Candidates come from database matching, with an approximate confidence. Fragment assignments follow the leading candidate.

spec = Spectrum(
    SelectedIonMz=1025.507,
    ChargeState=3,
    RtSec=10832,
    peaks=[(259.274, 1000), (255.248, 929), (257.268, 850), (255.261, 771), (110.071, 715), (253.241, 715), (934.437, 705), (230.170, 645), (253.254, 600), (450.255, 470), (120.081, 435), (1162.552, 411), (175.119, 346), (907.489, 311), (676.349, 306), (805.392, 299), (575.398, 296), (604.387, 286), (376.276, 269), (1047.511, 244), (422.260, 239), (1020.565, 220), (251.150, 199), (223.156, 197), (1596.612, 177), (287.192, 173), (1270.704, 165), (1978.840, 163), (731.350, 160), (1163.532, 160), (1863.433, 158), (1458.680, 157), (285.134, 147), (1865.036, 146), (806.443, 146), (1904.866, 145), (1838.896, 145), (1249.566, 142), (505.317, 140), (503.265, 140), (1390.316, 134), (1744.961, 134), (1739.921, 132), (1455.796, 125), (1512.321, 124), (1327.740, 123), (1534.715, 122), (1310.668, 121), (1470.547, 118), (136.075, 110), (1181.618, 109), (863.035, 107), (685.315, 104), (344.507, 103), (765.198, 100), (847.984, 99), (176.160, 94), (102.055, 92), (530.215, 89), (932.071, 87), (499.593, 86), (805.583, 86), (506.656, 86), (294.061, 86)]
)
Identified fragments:
- y1 +K[TMT6plex], 376.276
- y2 +E, 505.317
- y3 +V, 604.387
- y5 +SD, 806.443
- y6 +T, 907.489
- y7 +L, 1020.565
- y9 +HL, 1270.704
- b1 +[TMT6plex]-G, 287.192
- b2 +Y, 450.255
- b4 +PE, 676.349
- b5 +E, 805.392
- b6 +E, 934.437
- b7 +I, 1047.511
- b8 +D, 1162.552
- b9 +S, 1249.566
- a2, 422.260
- Imm-E, 102.055
- Imm-H, 110.071
- Imm-F, 120.081
- Imm-Y, 136.075
- whole tag, 230.170
Likeliest peptide: [TMT6plex]-GYPEEEIDSC[Carbamidomethyl]TFFHLLTSDVEK[TMT6plex] [0.99]
From protein: Leucine-rich PPR motif-containing protein, mitochondrial (MGAL_10B060224, A0A8B6CJW3) | Location: 465-486 | Protein's organism: Mytilus galloprovincialis | Residues whose order the peaks leave open: P3-E4, C10-F13, H14-L15, S18-D19

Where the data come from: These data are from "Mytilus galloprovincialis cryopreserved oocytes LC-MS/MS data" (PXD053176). The sample originates from Mytilus galloprovincialis. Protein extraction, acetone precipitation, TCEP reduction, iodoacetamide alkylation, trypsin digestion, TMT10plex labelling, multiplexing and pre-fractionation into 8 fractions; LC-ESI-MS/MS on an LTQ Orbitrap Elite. Peptides were produced with trypsin as the protease. Measured on LTQ Orbitrap Elite.